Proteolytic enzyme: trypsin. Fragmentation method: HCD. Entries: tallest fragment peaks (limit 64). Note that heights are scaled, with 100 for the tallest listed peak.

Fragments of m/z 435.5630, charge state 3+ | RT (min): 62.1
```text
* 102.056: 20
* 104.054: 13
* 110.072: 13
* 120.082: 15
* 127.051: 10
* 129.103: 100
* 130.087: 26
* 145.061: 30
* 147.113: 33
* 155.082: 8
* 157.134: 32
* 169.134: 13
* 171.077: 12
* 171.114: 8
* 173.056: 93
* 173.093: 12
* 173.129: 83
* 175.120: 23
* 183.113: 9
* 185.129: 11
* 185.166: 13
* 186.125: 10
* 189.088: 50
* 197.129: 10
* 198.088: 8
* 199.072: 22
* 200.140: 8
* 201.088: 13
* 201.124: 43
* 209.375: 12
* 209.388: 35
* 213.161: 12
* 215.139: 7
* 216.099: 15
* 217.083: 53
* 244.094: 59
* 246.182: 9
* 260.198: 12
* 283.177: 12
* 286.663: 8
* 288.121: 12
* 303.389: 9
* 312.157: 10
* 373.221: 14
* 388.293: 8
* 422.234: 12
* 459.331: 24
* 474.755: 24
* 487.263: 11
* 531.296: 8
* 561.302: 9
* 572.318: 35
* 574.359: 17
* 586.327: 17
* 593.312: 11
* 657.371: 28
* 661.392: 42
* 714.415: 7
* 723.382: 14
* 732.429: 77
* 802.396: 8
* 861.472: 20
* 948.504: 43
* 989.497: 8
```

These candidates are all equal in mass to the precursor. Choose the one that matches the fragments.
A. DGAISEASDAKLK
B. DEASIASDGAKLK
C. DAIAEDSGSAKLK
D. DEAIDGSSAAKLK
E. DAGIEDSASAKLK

A.

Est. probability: 0.99
Fragment annotation: {"y1+ +K": 147.113, "y2+ +L": 260.198, "y3+ +K": 388.293, "y4+ +A": 459.331, "y5+ +D": 574.359, "y6+ +S": 661.392, "y7+ +A": 732.429, "y8+ +E": 861.472, "y9+ +S": 948.504, "y9++": 474.755, "y10++ +I": 531.296, "b2+ +DG": 173.056, "b3+ +A": 244.094, "y1-H2O+": 129.103, "y1-NH3+": 130.087, "y7-H2O+": 714.415, "y8-H2O++": 422.234, "y12-H2O++": 586.327, "a2+": 145.061, "a3+": 216.099, "internal SEA": 288.121, "immonium E": 102.056}